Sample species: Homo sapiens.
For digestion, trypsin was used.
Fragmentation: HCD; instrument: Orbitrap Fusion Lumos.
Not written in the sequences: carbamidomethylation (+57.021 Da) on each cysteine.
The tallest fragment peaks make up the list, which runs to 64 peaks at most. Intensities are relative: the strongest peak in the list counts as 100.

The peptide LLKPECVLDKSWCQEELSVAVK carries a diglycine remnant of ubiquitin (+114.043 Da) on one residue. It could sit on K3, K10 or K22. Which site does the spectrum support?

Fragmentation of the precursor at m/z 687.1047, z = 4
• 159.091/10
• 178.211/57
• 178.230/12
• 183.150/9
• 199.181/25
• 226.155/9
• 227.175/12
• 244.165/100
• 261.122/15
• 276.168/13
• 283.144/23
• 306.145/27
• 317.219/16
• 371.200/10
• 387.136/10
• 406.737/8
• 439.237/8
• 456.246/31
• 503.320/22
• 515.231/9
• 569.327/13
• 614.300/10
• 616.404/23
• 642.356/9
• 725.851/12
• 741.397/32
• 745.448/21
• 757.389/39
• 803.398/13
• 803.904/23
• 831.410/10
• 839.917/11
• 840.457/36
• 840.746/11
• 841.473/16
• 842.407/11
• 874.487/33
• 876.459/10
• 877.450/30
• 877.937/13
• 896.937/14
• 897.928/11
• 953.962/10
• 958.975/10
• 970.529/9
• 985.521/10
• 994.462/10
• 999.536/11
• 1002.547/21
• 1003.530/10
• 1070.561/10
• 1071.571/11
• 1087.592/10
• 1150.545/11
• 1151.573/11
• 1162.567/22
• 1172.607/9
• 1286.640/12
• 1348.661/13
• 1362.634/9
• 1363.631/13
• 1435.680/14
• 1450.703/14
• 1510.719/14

The modification is on K10: LLKPECVLDK(+114.04)SWCQEELSVAVK. K10, not K3, is consistent with b6 at 741.397, b7 at 840.457 and y14^2 at 896.937. Placement on K10 fits y5 at 503.320, y6 at 616.404 and y8 at 874.487; placement on K22 does not.

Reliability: 0.99
Fragment ions: 840.457 -> b7; 874.487 -> y8; 741.397 -> b6; 199.181 -> a2; 616.404 -> y6; 503.320 -> y5; 1162.567 -> y10; 1002.547 -> y9; 745.448 -> y7; 317.219 -> y3; 1435.680 -> y12; 896.937 -> y14^2; 1348.661 -> y11; 227.175 -> b2; 371.200 -> b6^2; 387.136 -> internal PEC; 985.521 -> y9-17; 159.091 -> Imm-W; 515.231 -> internal KPEC